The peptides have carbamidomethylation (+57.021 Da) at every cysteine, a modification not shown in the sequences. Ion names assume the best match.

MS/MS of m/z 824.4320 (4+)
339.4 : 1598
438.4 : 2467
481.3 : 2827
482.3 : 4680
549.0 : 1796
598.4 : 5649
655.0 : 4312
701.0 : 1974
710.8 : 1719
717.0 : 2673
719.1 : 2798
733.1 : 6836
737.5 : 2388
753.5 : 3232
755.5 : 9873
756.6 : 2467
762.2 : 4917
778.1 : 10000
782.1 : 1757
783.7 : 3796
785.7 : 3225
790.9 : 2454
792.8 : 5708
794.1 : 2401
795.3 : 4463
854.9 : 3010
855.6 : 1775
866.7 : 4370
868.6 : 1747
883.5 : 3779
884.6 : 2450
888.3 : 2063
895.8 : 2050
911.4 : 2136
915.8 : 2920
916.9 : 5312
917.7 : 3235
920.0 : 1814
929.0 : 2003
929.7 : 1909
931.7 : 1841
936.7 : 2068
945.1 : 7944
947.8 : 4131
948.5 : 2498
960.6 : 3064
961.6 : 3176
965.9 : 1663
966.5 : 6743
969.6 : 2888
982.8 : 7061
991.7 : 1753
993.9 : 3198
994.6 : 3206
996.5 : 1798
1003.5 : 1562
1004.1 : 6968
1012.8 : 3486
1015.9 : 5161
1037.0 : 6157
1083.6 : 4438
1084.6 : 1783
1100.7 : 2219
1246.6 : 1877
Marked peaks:
b10(2+): 549.0
b12(2+): 655.0
b14(2+): 733.1
y7-H2O: 737.5
y7: 755.5
y7 13C: 756.6
y14(2+): 794.1
b16(2+): 854.9
y8 or b8: 883.5
y24(3+): 888.3
b26(3+): 936.7
y17(2+): 965.9
y26(3+): 966.5
y18(2+): 993.9
y9: 996.5
y27(3+): 1004.1
b28(3+): 1012.8
y28(3+): 1037.0
y10: 1083.6
y10 13C: 1084.6
y11: 1246.6
Putative IDs:
1. SVVLM[Oxidation]SHLGRPDGVPM[Oxidation]PDKYSLQPVAVELK, confident
Mods: oxidation on M5 and oxidation on M16; Molecular formula: C146H240N38O44S2; Theoretical neutral mass: 3293.7152 Da; Observed mass: 3293.699 Da

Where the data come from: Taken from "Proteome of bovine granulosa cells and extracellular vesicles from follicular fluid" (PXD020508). Source species: Bos taurus. Recorded for this sample: material: granulosa cells; setting: small antral follicles 3-6 mm; extract: SDS-PAGE 10 bands, in-gel trypsin digest. Protein cleavage by trypsin. Acquired on LTQ Orbitrap Velos. Fragments were measured at unit resolution, so match them within 0.5 m/z.